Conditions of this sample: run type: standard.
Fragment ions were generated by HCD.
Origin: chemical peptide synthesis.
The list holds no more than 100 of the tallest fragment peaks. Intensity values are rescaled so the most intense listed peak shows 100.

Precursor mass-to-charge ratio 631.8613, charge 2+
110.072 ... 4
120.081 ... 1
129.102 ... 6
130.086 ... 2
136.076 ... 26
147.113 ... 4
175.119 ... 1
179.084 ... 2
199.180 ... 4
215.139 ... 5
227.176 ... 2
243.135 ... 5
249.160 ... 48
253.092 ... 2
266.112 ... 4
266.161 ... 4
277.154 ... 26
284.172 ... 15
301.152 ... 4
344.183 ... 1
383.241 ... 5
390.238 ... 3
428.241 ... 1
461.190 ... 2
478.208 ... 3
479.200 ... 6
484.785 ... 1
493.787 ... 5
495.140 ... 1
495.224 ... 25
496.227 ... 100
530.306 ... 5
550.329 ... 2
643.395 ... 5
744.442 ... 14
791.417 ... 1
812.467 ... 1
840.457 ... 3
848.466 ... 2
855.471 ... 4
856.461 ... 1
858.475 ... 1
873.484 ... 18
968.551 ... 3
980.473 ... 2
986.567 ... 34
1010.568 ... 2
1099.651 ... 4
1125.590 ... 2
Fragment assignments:
147.11  y1 +K
284.17  y2 +H
383.24  y3 +V
530.31  y4 +F
643.40  y5 +L
744.44  y6 +T
873.48  y7 +E
986.57  y8 +L
493.79  y8++
1099.65  y9 +L
550.33  y9++
277.15  b2 +YL
390.24  b3 +L
129.10  y1-H2O
130.09  y1-NH3
266.16  y2-H2O
855.47  y7-H2O
856.46  y7-NH3
428.24  y7-H2O++
968.55  y8-H2O
484.79  y8-H2O++
249.16  a2
199.18  internal LL-CO
215.14  internal TL
227.18  internal LL
243.14  internal LE
344.18  internal LET
110.07  immonium H
120.08  immonium F
136.08  immonium Y
First choice: YLLETLFVHK [99%]
Modified residues: none
Chemical formula: C62H95N13O15
Calculated mass: 1261.7071 Da
Error: +0.8 ppm
Explained intensity: 61%
Bonds covered: 9 of 9
Residues whose order the peaks leave open: none